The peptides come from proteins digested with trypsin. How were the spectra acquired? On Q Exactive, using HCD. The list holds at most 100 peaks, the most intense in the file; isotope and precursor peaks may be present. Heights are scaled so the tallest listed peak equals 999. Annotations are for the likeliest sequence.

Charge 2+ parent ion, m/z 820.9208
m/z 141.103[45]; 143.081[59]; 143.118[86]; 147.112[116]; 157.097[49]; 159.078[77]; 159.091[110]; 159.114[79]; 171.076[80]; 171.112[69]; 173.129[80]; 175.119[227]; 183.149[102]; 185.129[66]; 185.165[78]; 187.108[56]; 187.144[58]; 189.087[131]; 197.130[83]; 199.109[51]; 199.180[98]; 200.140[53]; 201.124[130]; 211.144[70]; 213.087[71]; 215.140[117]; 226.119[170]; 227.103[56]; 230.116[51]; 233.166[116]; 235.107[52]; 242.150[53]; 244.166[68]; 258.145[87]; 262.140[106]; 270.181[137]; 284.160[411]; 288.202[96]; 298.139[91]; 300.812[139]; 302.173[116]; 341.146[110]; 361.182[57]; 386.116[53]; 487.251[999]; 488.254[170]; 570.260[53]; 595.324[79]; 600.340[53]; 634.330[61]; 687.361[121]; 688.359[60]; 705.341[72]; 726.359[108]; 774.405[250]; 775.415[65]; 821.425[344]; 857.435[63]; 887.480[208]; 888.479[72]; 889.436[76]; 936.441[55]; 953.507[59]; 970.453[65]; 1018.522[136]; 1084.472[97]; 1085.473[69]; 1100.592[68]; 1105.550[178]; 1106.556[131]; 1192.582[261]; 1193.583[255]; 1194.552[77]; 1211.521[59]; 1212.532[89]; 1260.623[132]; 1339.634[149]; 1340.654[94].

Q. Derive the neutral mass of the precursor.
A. Subtract 1.00728 from the m/z and multiply the result by 2: 1639.827 Da.

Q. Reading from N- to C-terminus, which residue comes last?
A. Lysine, i.e. K.

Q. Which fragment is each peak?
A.
147.112: y1+ +K
262.140: y2+ +D
487.251: y4+ +PQ
600.340: y5+ +L
687.361: y6+ +S
774.405: y7+ +S
887.480: y8+ +L
1018.522: y9+ +M
1105.550: y10+ +S
1192.582: y11+ +S
1339.634: y12+ +F
189.087: b2+ +ST
302.173: b3+ +L
171.076: b2-H2O+
284.160: b3-H2O+
936.441: b9-H2O+
173.129: internal LS-CO
183.149: internal LP-CO
187.144: internal TL-CO
197.130: internal TL-H2O
201.124: internal LS
211.144: internal LP
215.140: internal TL
226.119: internal PQ
235.107: internal FS
341.146: internal PQD
488.254: y4+ M+1
688.359: y6+ M+1
775.415: y7+ M+1
888.479: y8+ M+1
1106.556: y10+ M+1
1193.583: y11+ M+1

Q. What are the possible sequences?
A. STLFSSMLSSLPQDK
Certainty: high
Not ruled out: none found

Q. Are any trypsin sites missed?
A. Missed sites: 0.

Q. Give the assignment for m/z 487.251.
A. The peak at m/z 487.251 comes from y4+, that is, the last 4 residues (PQDK), charge 1+.

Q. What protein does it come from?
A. Crystallin beta-gamma domain containing 1 (Crybg1, D3ZD79), residues 1195 to 1209 (shared; other genes: 1).